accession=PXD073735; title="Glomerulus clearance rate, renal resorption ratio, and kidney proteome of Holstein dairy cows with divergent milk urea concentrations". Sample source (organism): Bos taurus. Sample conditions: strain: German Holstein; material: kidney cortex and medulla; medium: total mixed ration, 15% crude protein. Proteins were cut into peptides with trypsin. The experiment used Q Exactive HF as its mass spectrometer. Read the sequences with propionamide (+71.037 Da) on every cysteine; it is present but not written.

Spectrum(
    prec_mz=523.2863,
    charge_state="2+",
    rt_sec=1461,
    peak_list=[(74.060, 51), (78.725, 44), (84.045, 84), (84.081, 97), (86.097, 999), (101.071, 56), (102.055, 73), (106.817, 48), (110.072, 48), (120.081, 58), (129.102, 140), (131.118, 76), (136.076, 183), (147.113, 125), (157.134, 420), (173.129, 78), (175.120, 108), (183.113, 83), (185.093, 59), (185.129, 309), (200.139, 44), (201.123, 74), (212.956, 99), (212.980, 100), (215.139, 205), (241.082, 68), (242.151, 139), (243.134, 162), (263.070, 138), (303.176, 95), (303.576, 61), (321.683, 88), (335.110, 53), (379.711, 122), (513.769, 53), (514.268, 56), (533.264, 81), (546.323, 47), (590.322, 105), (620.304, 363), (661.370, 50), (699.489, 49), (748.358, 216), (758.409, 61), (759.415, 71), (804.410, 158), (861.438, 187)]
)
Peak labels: 175.120 y_1 +R; 303.176 y_2 +Q; 533.264 y_4 +TE; 620.304 y_5 +S; 748.358 y_6 +Q; 861.438 y_7 +L; 185.129 b_2 +AI; 157.134 a_2; 242.151 internal-LQ; 74.060 immonium T; 84.045 immonium E-H2O; 86.097 immonium L/I; 101.071 immonium Q; 102.055 immonium E
Match: AILQSTEQR
Estimated probability: 0.99
Other contenders: nothing close
Formula: C43H76N14O16
Precursor error: +1.6 ppm
Cleavages seen: 6 of 8
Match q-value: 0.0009
Order not fixed by the main ion series: A1-I2, T6-E7